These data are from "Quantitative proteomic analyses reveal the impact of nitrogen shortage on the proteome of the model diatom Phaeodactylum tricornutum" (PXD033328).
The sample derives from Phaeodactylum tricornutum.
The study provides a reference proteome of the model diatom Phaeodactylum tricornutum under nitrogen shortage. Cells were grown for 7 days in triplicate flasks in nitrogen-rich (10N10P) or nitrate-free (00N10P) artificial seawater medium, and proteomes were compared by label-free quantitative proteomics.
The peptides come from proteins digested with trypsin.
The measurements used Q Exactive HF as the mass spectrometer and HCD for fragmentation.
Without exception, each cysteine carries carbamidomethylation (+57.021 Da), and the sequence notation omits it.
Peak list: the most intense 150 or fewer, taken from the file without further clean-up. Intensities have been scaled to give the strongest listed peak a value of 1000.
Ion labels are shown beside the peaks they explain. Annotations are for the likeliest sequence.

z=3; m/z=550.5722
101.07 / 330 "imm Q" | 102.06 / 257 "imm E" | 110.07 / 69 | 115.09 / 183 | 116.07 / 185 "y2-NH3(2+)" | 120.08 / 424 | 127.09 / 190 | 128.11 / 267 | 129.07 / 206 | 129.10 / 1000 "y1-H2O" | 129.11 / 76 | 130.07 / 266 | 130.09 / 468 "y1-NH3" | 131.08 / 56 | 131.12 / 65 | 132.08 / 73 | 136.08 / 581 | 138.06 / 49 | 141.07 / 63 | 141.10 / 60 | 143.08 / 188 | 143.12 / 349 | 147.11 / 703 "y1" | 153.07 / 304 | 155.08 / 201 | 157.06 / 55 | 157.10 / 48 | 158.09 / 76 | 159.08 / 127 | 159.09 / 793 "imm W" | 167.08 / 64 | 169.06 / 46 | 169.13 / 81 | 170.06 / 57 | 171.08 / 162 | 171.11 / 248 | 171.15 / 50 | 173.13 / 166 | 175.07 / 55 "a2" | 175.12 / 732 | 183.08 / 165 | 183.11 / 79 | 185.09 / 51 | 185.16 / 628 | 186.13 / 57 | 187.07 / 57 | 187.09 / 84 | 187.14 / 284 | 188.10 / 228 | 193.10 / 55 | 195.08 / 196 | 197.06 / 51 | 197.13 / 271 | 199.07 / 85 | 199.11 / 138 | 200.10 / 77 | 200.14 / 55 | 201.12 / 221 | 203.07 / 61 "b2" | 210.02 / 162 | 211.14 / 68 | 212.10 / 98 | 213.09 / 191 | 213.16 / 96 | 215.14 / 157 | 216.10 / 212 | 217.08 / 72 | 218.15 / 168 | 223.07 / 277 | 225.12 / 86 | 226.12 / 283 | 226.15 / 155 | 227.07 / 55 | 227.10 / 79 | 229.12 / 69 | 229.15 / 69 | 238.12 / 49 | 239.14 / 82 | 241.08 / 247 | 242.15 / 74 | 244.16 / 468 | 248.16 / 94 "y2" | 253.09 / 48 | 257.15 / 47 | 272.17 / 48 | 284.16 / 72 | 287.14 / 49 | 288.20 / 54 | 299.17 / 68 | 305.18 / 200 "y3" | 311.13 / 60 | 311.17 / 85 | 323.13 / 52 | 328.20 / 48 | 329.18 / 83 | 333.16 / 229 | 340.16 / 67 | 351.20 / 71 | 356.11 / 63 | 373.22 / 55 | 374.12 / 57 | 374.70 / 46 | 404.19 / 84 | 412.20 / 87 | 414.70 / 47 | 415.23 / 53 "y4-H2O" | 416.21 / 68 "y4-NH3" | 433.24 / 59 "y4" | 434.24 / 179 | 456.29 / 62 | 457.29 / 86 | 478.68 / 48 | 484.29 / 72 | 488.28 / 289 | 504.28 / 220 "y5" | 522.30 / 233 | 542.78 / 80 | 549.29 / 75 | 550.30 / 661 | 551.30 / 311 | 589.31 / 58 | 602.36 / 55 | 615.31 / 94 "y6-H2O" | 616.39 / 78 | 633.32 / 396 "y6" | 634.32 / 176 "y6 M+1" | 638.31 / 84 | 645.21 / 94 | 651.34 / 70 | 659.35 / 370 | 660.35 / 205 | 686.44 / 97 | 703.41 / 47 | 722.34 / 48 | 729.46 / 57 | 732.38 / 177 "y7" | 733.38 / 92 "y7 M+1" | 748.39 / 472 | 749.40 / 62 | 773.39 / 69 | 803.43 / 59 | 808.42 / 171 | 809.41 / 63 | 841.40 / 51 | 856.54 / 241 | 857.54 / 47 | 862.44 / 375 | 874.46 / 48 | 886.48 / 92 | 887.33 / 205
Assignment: SDNNDDAWVEAQGTK
Match confidence: strong
Calculated monoisotopic mass: 1648.6965 Da
Precursor error: -1.1 ppm
Matched intensity: 23%
Bonds covered: 8 of 14
Protein match: Heat shock protein 70 (PTTT1_LOCUS3339, A0A8J9X113)
Residues: 77-91
Stretches of unproven order: S1-D2, N3-W8